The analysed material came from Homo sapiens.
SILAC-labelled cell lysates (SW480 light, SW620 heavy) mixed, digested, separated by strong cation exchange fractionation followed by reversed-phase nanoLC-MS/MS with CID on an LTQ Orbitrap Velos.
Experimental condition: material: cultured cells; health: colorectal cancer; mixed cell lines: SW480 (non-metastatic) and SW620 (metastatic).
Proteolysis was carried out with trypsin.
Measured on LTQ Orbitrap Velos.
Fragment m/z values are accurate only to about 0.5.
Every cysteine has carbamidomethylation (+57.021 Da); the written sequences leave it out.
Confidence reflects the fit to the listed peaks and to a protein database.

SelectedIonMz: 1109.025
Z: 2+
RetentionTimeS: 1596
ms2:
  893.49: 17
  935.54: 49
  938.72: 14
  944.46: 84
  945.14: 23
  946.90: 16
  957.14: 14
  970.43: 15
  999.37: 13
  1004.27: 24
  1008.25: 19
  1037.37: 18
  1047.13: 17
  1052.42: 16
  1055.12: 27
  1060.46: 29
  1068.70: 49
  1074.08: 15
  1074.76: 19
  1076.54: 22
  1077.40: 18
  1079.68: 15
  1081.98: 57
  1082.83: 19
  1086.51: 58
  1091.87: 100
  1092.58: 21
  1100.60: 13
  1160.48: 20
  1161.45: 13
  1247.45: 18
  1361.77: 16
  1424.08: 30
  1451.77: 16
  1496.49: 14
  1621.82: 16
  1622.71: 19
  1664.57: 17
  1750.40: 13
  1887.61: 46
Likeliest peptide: NSKHECTLSSQEYVHELR
Confidence: good, 90%
Mods: only the fixed ones
Elemental formula: C92H145N29O33S
Monoisotopic mass: 2216.0280 Da
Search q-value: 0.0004
Neutral mass: 2216.035 Da
Residues whose order the peaks leave open: N1-S2, C6-L8, S10-Q11, E12-R18
Ions assigned: {"945.14": "y7", "1160.48": "y9 +SQ", "1247.45": "y10 +S", "1621.82": "y13 +CTL", "1750.40": "y14 +E", "1887.61": "y15 +H", "944.46": "y15++", "1008.25": "y16++ +K", "970.43": "b8", "935.54": "y15-H2O++", "1161.45": "y9 isotope", "1622.71": "y13 isotope"}